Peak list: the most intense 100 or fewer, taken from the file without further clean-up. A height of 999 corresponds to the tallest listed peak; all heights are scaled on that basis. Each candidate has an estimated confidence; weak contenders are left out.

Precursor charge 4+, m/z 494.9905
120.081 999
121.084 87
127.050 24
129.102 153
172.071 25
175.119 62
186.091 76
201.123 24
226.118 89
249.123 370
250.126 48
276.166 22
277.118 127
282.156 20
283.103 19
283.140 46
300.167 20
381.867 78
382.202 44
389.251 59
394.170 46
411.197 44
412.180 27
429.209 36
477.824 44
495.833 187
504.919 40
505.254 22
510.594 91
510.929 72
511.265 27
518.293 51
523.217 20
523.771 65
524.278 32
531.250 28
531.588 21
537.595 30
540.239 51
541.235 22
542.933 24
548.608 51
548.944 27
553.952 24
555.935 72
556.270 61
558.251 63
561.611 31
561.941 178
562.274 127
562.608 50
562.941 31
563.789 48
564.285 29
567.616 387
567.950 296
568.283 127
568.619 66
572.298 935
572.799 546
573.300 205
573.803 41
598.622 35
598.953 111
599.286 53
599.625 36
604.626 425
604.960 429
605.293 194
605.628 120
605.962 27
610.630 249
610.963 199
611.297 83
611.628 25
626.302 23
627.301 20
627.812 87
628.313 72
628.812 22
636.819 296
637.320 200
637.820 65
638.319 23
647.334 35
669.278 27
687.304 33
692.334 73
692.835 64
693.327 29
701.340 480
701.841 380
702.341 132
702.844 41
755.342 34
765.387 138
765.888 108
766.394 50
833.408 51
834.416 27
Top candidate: FEGNKEEPGRWEELTR 99%
Modified residues: none
Elemental formula: C86H129N25O29
Error: -3.0 ppm
Share of listed intensity explained: 72%
Cleavages seen: 14 of 15
Order not fixed by the main ion series: G9-R10
Marked peaks:
mz,ion
175.119,y_1
276.166,y_2
389.251,y_3
518.293,y_4
647.334,y_5
833.408,y_6
523.771,y_8++
572.298,y_9++
381.867,y_9+++
636.819,y_10++
701.340,y_11++
765.387,y_12++
510.594,y_12+++
548.608,y_13+++
567.616,y_14+++
610.630,y_15+++
277.118,b_2
563.789,y_9-NH3++
627.812,y_10-H2O++
692.334,y_11-H2O++
687.304,b_6-H2O
249.123,a_2
172.071,int GN
300.167,int GNK
429.209,int EGNK
558.251,int WEEL
626.302,int PGRWE
755.342,int PGRWEE
120.081,immonium F
121.084,immonium F isotope
250.126,a_2 isotope
382.202,y_9+++ isotope
510.929,y_12+++ isotope
511.265,y_12+++ 2nd isotope
548.944,y_13+++ isotope
564.285,y_9-NH3++ isotope
567.950,y_14+++ isotope
568.283,y_14+++ 2nd isotope
568.619,y_14+++ 3rd isotope
572.799,y_9++ isotope
573.300,y_9++ 2nd isotope
573.803,y_9++ 3rd isotope
610.963,y_15+++ isotope
611.297,y_15+++ 2nd isotope
611.628,y_15+++ 3rd isotope
628.313,y_10-H2O++ isotope
628.812,y_10-H2O++ 2nd isotope
637.320,y_10++ isotope
637.820,y_10++ 2nd isotope
638.319,y_10++ 3rd isotope
692.835,y_11-H2O++ isotope
701.841,y_11++ isotope
702.341,y_11++ 2nd isotope
702.844,y_11++ 3rd isotope
765.888,y_12++ isotope
766.394,y_12++ 2nd isotope
834.416,y_6 isotope

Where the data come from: Sample from Homo sapiens. The spectra were recorded with HCD fragmentation.